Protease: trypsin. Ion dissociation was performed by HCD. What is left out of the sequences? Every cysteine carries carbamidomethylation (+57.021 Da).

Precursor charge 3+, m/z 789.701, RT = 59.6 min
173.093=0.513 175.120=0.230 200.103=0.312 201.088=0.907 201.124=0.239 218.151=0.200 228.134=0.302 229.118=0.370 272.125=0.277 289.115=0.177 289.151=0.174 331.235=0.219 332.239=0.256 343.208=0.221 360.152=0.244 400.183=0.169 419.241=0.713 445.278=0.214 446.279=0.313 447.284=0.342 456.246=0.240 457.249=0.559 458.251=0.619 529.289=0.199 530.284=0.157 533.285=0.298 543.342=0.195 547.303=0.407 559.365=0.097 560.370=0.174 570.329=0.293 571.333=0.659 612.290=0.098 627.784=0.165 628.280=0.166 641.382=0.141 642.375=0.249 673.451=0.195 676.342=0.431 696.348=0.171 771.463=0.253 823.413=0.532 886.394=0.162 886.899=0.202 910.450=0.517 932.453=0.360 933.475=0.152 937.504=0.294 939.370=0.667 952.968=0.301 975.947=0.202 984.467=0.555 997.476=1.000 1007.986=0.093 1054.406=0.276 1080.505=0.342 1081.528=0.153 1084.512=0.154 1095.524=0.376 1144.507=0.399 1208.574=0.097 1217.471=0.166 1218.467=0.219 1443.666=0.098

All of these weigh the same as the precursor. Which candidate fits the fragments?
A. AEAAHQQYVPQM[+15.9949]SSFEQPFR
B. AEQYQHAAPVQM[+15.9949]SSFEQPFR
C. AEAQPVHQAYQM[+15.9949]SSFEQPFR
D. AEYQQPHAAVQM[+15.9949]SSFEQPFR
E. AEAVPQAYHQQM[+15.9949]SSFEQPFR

Option C, AEAQPVHQAYQM[+15.9949]SSFEQPFR.

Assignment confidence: 0.99
Annotation: y8 997.476, b2 201.088, y3 419.241, y16++ 984.467, y6 823.413, y7 910.450, a2 173.093, y5 676.342, y4 547.303, y9 1144.507, b10 1095.524, b9 932.453, internal AQ 200.103, internal PVHQA 533.285, b3 272.125, y1 175.120, y14++ 13C 886.899, y16-NH3++ 975.947, y4-H2O 529.289, internal PVHQAY 696.348, b4 400.183, y10-NH3++ 628.280, y10-H2O++ 627.784, y14++ 886.394, b11++ 612.290, y10-CH4SO 1208.574